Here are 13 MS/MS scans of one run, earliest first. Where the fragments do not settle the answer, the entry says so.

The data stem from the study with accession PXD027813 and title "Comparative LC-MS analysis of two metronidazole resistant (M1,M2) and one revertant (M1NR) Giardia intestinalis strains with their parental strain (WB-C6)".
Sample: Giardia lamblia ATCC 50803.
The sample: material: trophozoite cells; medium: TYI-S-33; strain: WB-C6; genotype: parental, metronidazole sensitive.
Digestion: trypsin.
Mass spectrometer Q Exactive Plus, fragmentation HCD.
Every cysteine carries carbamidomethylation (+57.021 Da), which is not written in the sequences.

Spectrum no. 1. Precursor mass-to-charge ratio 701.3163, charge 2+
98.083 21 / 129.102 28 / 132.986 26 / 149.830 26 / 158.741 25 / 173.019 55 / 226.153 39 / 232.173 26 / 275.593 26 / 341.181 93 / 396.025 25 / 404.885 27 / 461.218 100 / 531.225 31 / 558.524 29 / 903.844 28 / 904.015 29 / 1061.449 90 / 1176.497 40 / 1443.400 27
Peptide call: KPDPQCNTPGCK
Assignment confidence: highly likely, 90%
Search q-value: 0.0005
Neutral mass: 1400.618 Da
Residues whose order the peaks leave open: K1-P2, P4-T8, P9-K12
Peak identities:
y4: 461.218
y9: 1061.449
y9++: 531.225
y10: 1176.497
b2: 226.153
b3: 341.181
y1-H2O: 129.102

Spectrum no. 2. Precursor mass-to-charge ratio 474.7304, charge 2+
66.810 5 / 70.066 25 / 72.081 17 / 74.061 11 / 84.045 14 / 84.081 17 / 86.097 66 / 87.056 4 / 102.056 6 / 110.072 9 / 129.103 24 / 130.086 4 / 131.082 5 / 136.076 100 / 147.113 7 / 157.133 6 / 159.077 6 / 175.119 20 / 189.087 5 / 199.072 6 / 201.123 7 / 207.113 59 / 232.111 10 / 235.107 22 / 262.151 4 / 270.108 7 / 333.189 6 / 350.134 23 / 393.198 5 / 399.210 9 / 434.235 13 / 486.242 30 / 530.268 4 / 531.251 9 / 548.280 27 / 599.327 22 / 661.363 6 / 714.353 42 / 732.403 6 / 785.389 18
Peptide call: YADLSSHR
Assignment confidence: almost certain, 99%
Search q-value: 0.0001
From protein: arginine--tRNA ligase (GL50803_0010521, A8B9N2)
Neutral mass: 947.446 Da
Residues whose order the peaks leave open: S6-H7
Peak identities:
y1: 175.119
y3: 399.210
y4: 486.242
y5: 599.327
y6: 714.353
y7: 785.389
y7++: 393.198
b2: 235.107
b3: 350.134
a2: 207.113
internal LS: 201.123
imm L/I: 86.097
imm H: 110.072
imm Y: 136.076

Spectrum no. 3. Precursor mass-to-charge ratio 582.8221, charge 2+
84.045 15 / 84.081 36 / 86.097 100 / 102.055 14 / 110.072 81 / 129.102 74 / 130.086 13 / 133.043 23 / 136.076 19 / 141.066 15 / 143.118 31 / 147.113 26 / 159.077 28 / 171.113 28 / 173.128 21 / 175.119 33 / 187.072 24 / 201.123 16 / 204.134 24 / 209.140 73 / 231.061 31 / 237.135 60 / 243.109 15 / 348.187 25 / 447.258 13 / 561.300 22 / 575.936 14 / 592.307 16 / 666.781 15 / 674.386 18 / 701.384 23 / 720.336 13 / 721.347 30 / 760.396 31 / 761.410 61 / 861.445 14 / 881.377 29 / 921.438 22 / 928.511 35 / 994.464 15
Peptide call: HVLNPATVEGK
Assignment confidence: highly likely, 90%
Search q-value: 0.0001
From protein: Uncharacterized protein (GL50803_006709, A8BBM1)
Neutral mass: 1163.630 Da
Residues whose order the peaks leave open: H1-V2, L3-N4, P5-E9
Peak identities:
y1: 147.113
y2: 204.134
y7: 701.384
y9: 928.511
b2: 237.135
y1-H2O: 129.102
y1-NH3: 130.086
a2: 209.140
imm E-H2O: 84.045
imm K-NH3: 84.081
imm L/I: 86.097
imm E: 102.055
imm H: 110.072
Probable second peptide in the scan: ADGCSLNVGGSK/2 at m/z 582.77, with b2 187.072, y4 348.187, y5 447.258, y6 561.300, y7 674.386

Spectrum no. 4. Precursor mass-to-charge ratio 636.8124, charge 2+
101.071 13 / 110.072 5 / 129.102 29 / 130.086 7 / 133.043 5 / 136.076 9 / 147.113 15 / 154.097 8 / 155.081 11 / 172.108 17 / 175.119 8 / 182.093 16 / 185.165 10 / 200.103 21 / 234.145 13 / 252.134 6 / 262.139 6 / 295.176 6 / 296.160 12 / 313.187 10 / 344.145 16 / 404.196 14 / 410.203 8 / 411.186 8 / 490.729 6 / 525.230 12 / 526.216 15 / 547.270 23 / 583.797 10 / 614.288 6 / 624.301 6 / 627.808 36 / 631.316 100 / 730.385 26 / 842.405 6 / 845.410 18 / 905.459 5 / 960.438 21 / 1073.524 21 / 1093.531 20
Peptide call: QALDDVPNSSAR
Assignment confidence: almost certain, 99%
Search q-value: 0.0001
From protein: Transketolase (GL50803_009704, A8BVD3)
Neutral mass: 1271.610 Da
Residues whose order the peaks leave open: Q1-A2, P7-A11
Peak identities:
y1: 175.119
y6: 631.316
y7: 730.385
y8: 845.410
y9: 960.438
y10: 1073.524
b2: 200.103
b3: 313.187
y6-NH3: 614.288
b2-H2O: 182.093
b3-H2O: 295.176
b3-NH3: 296.160
b4-H2O: 410.203
b4-NH3: 411.186
b5-H2O: 525.230
b5-NH3: 526.216
b6-H2O: 624.301
a1: 101.071
a2: 172.108
parent-H2O++: 627.808
internal LDD: 344.145

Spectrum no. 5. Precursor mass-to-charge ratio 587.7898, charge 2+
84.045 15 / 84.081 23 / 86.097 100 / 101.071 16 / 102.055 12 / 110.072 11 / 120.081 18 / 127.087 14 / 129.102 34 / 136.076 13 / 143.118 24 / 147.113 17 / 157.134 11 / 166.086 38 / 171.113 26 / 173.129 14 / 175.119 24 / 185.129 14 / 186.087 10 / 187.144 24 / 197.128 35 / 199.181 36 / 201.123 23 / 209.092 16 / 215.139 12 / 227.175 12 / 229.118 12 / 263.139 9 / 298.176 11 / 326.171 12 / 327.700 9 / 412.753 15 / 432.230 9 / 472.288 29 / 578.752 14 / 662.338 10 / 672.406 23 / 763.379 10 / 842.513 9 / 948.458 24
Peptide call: ANSQLEDEIR
Assignment confidence: about even, 60%
Neutral mass: 1173.565 Da
Peak identities:
y1: 175.119
b2: 186.087
imm E-H2O: 84.045
imm L/I: 86.097
imm Q: 101.071
imm E: 102.055

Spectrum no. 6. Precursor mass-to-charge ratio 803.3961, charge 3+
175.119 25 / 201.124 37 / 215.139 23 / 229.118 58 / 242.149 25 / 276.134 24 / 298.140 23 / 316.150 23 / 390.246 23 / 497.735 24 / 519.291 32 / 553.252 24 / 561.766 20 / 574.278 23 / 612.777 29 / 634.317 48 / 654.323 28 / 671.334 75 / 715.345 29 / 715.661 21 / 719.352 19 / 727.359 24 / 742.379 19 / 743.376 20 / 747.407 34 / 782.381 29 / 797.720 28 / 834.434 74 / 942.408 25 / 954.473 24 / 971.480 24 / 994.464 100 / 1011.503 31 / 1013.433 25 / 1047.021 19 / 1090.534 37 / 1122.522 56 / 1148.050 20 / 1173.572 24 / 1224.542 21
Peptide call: LDSANNDKITTLQCSLDESRK
Assignment confidence: almost certain, 99%
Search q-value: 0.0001
From protein: Axoneme-associated protein GASP-180 (GL50803_00137716, A0A644F983)
Neutral mass: 2407.166 Da
Residues whose order the peaks leave open: N6-I9, S19-K21
Peak identities:
y3: 390.246
y4: 519.291
y5: 634.317
y6: 747.407
y7: 834.434
y8: 994.464
y8++: 497.735
y9: 1122.522
y9++: 561.766
y12++: 719.352
y16++: 954.473
y17++: 1011.503
y18++: 1047.021
y19++: 1090.534
y19+++: 727.359
y20++: 1148.050
b2: 229.118
b3: 316.150
b9: 971.480
b11: 1173.572
y9-NH3++: 553.252
b3-H2O: 298.140
a2: 201.124
parent-NH3+++: 797.720
internal IT: 215.139
internal LQ: 242.149

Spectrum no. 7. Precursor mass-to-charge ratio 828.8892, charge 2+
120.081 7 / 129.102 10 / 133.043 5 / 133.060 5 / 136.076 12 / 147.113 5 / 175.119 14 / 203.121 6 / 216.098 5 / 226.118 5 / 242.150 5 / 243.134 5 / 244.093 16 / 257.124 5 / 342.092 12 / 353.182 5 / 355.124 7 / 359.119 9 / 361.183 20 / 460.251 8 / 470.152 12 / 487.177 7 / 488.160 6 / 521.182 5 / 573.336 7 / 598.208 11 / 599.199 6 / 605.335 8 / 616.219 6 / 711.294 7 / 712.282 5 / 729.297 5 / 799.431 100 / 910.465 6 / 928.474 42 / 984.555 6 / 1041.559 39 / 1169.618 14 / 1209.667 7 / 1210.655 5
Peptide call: EDDQQLEPELVGER
Assignment confidence: almost certain, 99%
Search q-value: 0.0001
From protein: Utp14 protein (GL50803_008243, A8B6S1)
Neutral mass: 1655.764 Da
Residues whose order the peaks leave open: E1-Q4, P8-E9, G12-E13
Peak identities:
y1: 175.119
y3: 361.183
y4: 460.251
y5: 573.336
y7: 799.431
y8: 928.474
y9: 1041.559
y10: 1169.618
b4: 488.160
b5: 616.219
y8-H2O: 910.465
b3-H2O: 342.092
b4-H2O: 470.152
b5-H2O: 598.208
b5-NH3: 599.199
b6-H2O: 711.294
b6-NH3: 712.282
internal DQ-CO: 216.098
internal QL: 242.150
internal LE: 243.134
internal DQ: 244.093
internal QQ: 257.124
internal DDQ: 359.119
internal DDQQ: 487.177

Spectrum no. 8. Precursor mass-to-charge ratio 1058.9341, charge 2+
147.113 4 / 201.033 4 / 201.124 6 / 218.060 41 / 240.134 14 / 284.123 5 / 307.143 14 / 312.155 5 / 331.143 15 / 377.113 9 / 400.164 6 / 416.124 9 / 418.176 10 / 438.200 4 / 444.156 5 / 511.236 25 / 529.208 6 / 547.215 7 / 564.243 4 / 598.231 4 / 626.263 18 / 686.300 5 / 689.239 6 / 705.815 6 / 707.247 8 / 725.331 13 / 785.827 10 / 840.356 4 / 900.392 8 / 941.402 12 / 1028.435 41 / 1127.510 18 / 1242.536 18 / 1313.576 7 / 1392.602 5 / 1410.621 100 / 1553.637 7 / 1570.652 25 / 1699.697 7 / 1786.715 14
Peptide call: GCISECPADVSTDVDGFCK
Assignment confidence: almost certain, 99%
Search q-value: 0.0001
From protein: VSP (GL50803_00137740, A0A644F2P0)
Neutral mass: 2115.854 Da
Residues whose order the peaks leave open: G1-C2, G16-F17
Peak identities:
y1: 147.113
y2: 307.143
y4: 511.236
y5: 626.263
y6: 725.331
y7: 840.356
y8: 941.402
y9: 1028.435
y10: 1127.510
y11: 1242.536
y12: 1313.576
y13: 1410.621
y13++: 705.815
y14: 1570.652
y14++: 785.827
y15: 1699.697
y16: 1786.715
b2: 218.060
b3: 331.143
b4: 418.176
b5: 547.215
b6: 707.247
y13-H2O: 1392.602
y14-NH3: 1553.637
b4-H2O: 400.164
b5-H2O: 529.208
b6-H2O: 689.239
internal IS: 201.124
internal PAD: 284.123
internal SEC: 377.113
internal CPAD: 444.156

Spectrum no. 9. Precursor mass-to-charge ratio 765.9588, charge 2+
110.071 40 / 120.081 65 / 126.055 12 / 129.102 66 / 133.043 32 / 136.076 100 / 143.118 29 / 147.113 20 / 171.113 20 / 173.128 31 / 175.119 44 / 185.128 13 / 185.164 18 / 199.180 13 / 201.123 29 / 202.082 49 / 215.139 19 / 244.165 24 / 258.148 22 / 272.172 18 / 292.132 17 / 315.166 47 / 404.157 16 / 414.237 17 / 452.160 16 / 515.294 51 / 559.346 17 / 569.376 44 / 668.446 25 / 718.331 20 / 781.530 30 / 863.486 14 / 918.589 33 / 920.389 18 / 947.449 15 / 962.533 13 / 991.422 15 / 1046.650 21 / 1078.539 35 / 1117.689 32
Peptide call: SNIVAQHLVPIALR
Assignment confidence: almost certain, 99%
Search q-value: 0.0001
From protein: Ser/Thr phosphatase 2A regulatory subunit A (GL50803_007439, A8BYY5)
Neutral mass: 1529.903 Da
Residues whose order the peaks leave open: S1-N2, P10-L13
Peak identities:
y1: 175.119
y5: 569.376
y6: 668.446
y7: 781.530
y8: 918.589
y9: 1046.650
y10: 1117.689
y10++: 559.346
b2: 202.082
b3: 315.166
b4: 414.237
b9: 962.533
imm H: 110.071

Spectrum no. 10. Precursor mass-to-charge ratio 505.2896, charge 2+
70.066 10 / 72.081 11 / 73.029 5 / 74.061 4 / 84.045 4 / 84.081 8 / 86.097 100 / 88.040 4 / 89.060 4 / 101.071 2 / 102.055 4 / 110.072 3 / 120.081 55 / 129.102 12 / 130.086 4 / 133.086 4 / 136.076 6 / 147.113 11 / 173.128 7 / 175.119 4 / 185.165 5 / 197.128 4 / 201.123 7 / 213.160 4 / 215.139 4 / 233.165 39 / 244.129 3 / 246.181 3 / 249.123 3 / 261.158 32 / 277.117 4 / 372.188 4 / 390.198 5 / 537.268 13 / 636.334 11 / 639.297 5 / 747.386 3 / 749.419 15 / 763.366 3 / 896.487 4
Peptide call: IFIVFENK
Assignment confidence: almost certain, 99%
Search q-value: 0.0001
From protein: WD40 repeat protein (GL50803_0010822, A8B6Z3)
Neutral mass: 1008.565 Da
Residues whose order the peaks leave open: none
Peak identities:
y1: 147.113
y3: 390.198
y4: 537.268
y5: 636.334
y7: 896.487
b2: 261.158
b6: 749.419
y1-H2O: 129.102
y1-NH3: 130.086
y2-NH3: 244.129
y3-H2O: 372.188
a2: 233.165
internal IV-CO: 185.165
internal IV: 213.160
internal FE-CO: 249.123
internal FE: 277.117
imm V: 72.081
imm E-H2O: 84.045
imm K-NH3: 84.081
imm L/I: 86.097
imm E: 102.055
imm F: 120.081

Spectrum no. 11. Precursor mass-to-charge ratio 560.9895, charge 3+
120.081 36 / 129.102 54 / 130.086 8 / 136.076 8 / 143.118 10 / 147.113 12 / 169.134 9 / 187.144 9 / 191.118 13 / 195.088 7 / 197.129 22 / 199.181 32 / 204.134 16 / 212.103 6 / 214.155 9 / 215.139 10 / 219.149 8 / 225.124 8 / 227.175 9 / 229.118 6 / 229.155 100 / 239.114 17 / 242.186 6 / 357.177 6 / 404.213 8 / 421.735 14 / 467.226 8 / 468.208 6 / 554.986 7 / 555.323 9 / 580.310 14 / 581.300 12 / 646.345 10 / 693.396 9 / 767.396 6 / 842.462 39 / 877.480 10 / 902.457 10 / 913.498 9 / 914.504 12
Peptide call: QLENILKPVELAEGK
Assignment confidence: highly likely, 90%
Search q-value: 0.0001
From protein: Uncharacterized protein (GL50803_0013467, A8B731)
Neutral mass: 1679.947 Da
Residues whose order the peaks leave open: Q1-K7, P8-V9, E10-L11, A12-E13
Peak identities:
y1: 147.113
y2: 204.134
y4: 404.213
y6: 646.345
y8: 842.462
y8++: 421.735
y1-H2O: 129.102
y1-NH3: 130.086
b2-NH3: 225.124
b4-H2O: 467.226
b4-NH3: 468.208
b5-H2O: 580.310
b6-H2O: 693.396
a2: 214.155
parent-H2O+++: 554.986
internal LEN: 357.177
parent-H2O+++ 13C: 555.323

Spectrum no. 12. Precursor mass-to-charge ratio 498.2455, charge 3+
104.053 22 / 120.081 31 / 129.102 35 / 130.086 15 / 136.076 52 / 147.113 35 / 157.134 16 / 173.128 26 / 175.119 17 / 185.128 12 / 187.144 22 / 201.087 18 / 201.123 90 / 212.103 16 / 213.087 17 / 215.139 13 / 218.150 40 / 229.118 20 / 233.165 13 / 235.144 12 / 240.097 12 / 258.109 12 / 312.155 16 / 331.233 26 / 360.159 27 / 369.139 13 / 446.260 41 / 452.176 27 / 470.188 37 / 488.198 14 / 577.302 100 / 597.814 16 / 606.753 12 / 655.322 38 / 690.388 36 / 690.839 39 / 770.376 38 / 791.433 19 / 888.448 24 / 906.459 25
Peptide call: EGAETVDTLMDIAK
Assignment confidence: almost certain, 99%
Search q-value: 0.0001
From protein: Phosphoglycerate kinase (GL50803_0090872, A8BGV6)
Neutral mass: 1491.715 Da
Residues whose order the peaks leave open: E1-A3, E4-T5
Peak identities:
y1: 147.113
y2: 218.150
y3: 331.233
y4: 446.260
y5: 577.302
y6: 690.388
y7: 791.433
y8: 906.459
b3: 258.109
b5: 488.198
y1-H2O: 129.102
y1-NH3: 130.086
y2-NH3: 201.123
y8-H2O: 888.448
b3-H2O: 240.097
b4-H2O: 369.139
b5-H2O: 470.188
internal IA-CO: 157.134
internal IA: 185.128
internal TL-CO: 187.144
internal AE: 201.087
internal TL: 215.139
internal DI: 229.118
internal LMD: 360.159
imm M: 104.053

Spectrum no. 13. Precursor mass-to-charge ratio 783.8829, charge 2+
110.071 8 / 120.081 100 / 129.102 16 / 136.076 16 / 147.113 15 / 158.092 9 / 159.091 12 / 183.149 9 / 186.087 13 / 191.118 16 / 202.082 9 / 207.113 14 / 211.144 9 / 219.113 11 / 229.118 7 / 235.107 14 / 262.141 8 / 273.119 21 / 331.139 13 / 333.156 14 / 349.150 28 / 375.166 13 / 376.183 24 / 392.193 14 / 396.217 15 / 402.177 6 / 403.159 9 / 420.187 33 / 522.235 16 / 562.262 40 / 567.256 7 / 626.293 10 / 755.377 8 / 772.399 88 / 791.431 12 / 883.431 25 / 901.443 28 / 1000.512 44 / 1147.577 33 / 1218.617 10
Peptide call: FSNAFVEPIWNDK
Assignment confidence: almost certain, 99%
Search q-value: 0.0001
From protein: glucose-6-phosphate dehydrogenase (NADP(+)) (GL50803_008682, A8BWM5)
Neutral mass: 1565.751 Da
Residues whose order the peaks leave open: F1-S2, P8-I9
Peak identities:
y1: 147.113
y2: 262.141
y3: 376.183
y4: 562.262
y6: 772.399
y7: 901.443
y8: 1000.512
y9: 1147.577
y10: 1218.617
b2: 235.107
b3: 349.150
b4: 420.187
b5: 567.256
y1-H2O: 129.102
y6-NH3: 755.377
y7-H2O: 883.431
b3-H2O: 331.139
b4-H2O: 402.177
b4-NH3: 403.159
a2: 207.113
a4: 392.193
internal NA-CO: 158.092
internal PI-CO: 183.149
internal NA: 186.087
internal AF-CO: 191.118
internal SN: 202.082
internal PI: 211.144
internal AF: 219.113
internal VE: 229.118
internal SNA: 273.119
internal NAF: 333.156
internal PIWND: 626.293
imm F: 120.081
imm W: 159.091